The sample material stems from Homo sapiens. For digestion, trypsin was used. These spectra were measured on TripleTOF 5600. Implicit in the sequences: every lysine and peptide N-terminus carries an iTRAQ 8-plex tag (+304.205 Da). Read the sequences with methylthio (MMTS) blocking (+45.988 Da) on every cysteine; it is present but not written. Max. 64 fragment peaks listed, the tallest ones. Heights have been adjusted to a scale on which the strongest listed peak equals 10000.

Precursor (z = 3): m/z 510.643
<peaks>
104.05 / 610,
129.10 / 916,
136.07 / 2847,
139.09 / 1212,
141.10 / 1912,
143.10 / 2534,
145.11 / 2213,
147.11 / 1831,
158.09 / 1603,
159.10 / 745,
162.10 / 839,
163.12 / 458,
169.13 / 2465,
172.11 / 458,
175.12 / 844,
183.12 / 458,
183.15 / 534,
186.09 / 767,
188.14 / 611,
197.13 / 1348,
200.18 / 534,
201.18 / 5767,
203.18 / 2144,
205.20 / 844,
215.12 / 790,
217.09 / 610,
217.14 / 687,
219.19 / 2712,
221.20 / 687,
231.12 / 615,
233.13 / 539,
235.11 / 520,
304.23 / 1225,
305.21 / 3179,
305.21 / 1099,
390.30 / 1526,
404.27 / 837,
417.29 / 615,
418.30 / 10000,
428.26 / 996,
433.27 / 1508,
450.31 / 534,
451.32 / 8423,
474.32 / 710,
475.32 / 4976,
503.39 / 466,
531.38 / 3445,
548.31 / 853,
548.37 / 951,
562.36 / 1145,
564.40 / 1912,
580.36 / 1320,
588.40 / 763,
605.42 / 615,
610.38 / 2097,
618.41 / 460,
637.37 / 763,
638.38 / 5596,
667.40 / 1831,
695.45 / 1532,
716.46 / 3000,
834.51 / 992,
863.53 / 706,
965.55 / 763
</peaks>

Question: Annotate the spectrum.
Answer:
  451.32 y1 +K
  580.36 y2 +E
  667.40 y3 +S
  418.30 b1 +L
  531.38 b2 +L
  588.40 b3 +G
  716.46 b4 +Q
  863.53 b5 +F
  562.36 y2-H2O
  548.31 y7-NH3++
  390.30 a1
  503.39 a2
  305.21 whole tag

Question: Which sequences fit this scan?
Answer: LLGQFSEK (very high, 99%)

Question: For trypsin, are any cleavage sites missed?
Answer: There are none.